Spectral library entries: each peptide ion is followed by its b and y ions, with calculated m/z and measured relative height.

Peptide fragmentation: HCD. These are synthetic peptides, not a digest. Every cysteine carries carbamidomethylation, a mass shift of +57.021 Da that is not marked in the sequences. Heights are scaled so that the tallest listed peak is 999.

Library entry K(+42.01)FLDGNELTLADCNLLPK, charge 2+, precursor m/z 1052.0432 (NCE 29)
147.113 100 y1
244.166 999 y2
318.181 829 b2
357.250 210 y3
431.265 470 b3
470.334 60 y4
546.292 270 b4
584.377 60 y5
603.314 50 b5
717.357 90 b6
744.407 180 y6
846.399 170 b7
859.434 290 y7
930.471 440 y8
959.483 80 b8
1043.555 460 y9
1060.531 50 b9
1144.603 490 y10
1257.687 310 y11
1386.730 100 y12
1500.773 60 y13
1557.794 150 y14
1672.821 140 y15
1785.905 70 y16

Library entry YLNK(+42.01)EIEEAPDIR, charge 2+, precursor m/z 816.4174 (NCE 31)
175.119 120 y1
277.155 210 b2
288.203 999 y2
391.198 100 b3
403.230 30 y3
500.283 440 y4
561.303 170 b4
571.320 440 y5
621.322 40 y10++
678.344 30 y11++
690.346 130 b5
700.362 360 y6
803.430 40 b6
829.405 729 y7
932.472 20 b7
942.489 749 y8
1071.532 729 y9
1241.637 260 y10
1355.680 280 y11

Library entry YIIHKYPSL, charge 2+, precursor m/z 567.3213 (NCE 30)
110.071 140 imm. H
132.102 80 y1
219.134 70 y2
277.155 909 b2
316.187 500 y3
372.706 629 y6++
390.239 50 b3
409.732 30 b6++
429.248 999 y7++
458.258 110 b7++
479.250 330 y4
485.790 230 y8++
501.774 160 b8++
527.298 150 b4
607.345 460 y5
655.393 200 b5
744.404 729 y6
818.456 350 b6
857.488 649 y7
915.509 30 b7

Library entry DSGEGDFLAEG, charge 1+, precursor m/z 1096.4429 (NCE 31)
203.066 130 b2
205.082 140 y2
260.088 130 b3
389.130 340 b4
446.152 769 b5
561.179 739 b6
708.247 999 b7
821.331 509 b8
892.368 210 b9

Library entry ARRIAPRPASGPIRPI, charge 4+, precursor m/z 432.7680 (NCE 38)
192.627 386 b3++
193.132 53 y3++
228.146 53 b2
229.155 789 y2
249.169 35 b4++
249.674 18 y4++
274.512 140 b7+++
284.688 280 b5++
298.200 403 y5++
306.863 18 b8+++
326.711 35 y6++
330.542 53 b9+++
333.214 53 b6++
359.553 53 b10+++
378.560 999 b11+++
384.247 53 b3
385.256 543 y3
410.911 491 b12+++
411.247 333 y12+++
448.605 228 b13+++
448.942 140 y13+++
454.272 88 y9++
459.791 35 b8++
495.309 403 b9++
498.340 754 y4
500.639 35 b14+++
500.976 105 y14+++
532.322 105 y10++
567.336 736 b11++
580.849 315 y11++
595.393 438 y5
615.863 53 b12++
616.367 263 y12++
652.414 333 y6
665.421 53 b6
672.405 123 b13++
672.909 245 y13++
739.446 245 y7
810.483 105 y8
907.536 158 y9

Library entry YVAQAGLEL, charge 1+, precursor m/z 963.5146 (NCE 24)
261.145 30 y2
263.139 100 b2
334.176 90 b3
374.229 10 y3
431.250 20 y4
462.235 340 b4
502.287 200 y5
533.272 500 b5
590.293 260 b6
630.346 300 y6
701.383 410 y7
703.377 969 b7
832.420 999 b8

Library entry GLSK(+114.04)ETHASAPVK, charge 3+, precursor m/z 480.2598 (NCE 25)
147.113 40 y1
171.113 90 b2
258.145 20 b3
343.234 30 y3
355.203 20 y7++
405.727 50 y8++
470.248 30 y9++
501.303 30 y5
548.773 20 b10++
572.340 50 y6
591.317 110 y10++
597.299 20 b11++
629.325 10 b5
634.833 999 y11++
646.833 20 b12++
709.399 10 y7
939.489 20 y9

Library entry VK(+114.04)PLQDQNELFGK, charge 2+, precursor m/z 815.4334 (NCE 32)
147.113 50 y1
204.134 120 y2
342.214 140 b2
351.203 160 y3
464.287 60 y4
644.830 180 y11++
707.372 70 y6
765.899 80 y12++
835.431 110 y7
950.458 150 y8
1078.516 130 y9
1191.600 90 y10
1288.653 999 y11

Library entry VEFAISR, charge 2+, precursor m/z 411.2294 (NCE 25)
175.119 20 y1
229.118 380 b2
262.151 70 y2
297.174 60 y5++
375.235 110 y3
376.187 30 b3
446.272 210 y4
593.341 999 y5
722.383 240 y6

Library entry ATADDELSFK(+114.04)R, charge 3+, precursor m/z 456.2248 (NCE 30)
173.092 230 b2
175.119 110 y1
282.666 20 y3++
326.182 40 y4++
382.724 20 y5++
417.257 140 y2
447.246 10 y6++
474.183 40 b5
504.759 10 y7++
562.273 20 y8++
564.325 300 y3
597.791 30 y9++
603.226 40 b6
648.315 10 y10++
651.357 999 y4
764.441 320 y5
893.484 90 y6
1008.511 100 y7
1123.538 70 y8